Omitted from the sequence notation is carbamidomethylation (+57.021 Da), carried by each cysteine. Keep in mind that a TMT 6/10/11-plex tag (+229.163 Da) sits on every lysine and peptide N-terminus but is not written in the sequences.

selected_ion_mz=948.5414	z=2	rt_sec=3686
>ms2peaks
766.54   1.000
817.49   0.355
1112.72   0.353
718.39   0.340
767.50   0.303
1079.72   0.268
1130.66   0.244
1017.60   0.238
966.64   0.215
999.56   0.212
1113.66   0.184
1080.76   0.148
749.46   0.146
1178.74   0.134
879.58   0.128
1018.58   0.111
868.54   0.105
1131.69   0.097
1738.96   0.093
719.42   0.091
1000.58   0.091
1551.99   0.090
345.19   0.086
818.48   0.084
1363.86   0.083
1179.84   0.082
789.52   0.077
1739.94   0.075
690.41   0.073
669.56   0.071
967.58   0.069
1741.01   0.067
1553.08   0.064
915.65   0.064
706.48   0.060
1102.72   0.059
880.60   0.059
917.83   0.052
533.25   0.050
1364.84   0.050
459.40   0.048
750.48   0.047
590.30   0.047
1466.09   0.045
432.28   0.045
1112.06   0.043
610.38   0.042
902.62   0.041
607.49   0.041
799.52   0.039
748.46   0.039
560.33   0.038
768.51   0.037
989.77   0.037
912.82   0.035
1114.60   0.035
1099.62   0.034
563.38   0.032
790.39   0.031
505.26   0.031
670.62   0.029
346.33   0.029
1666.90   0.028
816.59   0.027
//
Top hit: DSTGQVLSLPPIINGR
ID confidence: secure
Chemical formula: C80[13C]4H143N22[15N]O26 | Calculated mass: 1895.0679 Da | Precursor mass error: +0.2 ppm | Matched intensity: 81% | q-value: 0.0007 | Precursor neutral mass: 1895.068 Da
Fragment ions: 459.40 (y4), 669.56 (y6), 766.54 (y7), 879.58 (y8), 966.64 (y9), 1079.72 (y10), 1178.74 (y11), 1363.86 (y13), 1551.99 (y15), 345.19 (b1), 432.28 (b2), 533.25 (b3), 590.30 (b4), 718.39 (b5), 817.49 (b6), 1017.60 (b8), 1130.66 (b9), 748.46 (y7-H2O), 749.46 (y7-NH3), 799.52 (b6-H2O), 999.56 (b8-H2O), 1112.72 (b9-H2O), 505.26 (a3), 690.41 (a5), 789.52 (a6), 902.62 (a7), 1102.72 (a9), 670.62 (y6 iso1), 719.42 (b5 iso1), 750.48 (y7-NH3 iso1), 767.50 (y7 iso1), 818.48 (b6 iso1), 880.60 (y8 iso1), 967.58 (y9 iso1), 1018.58 (b8 iso1), 1080.76 (y10 iso1), 1131.69 (b9 iso1), 1179.84 (y11 iso1), 1364.84 (y13 iso1), 1553.08 (y15 iso1)

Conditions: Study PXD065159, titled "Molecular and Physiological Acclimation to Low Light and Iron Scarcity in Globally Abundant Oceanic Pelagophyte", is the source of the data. This one is from Pelagomonas calceolata. Recorded for this sample: strain: CCMP1756; material: cells; medium: Aquil synthetic seawater; mixed conditions: iron replete, deplete and resupply at high and low light, day and night, plus pooled reference; fraction: 3. The protease here was trypsin. The instrument was LTQ Orbitrap Velos, and the fragmentation method was CID. Fragment tolerance: 0.5 m/z.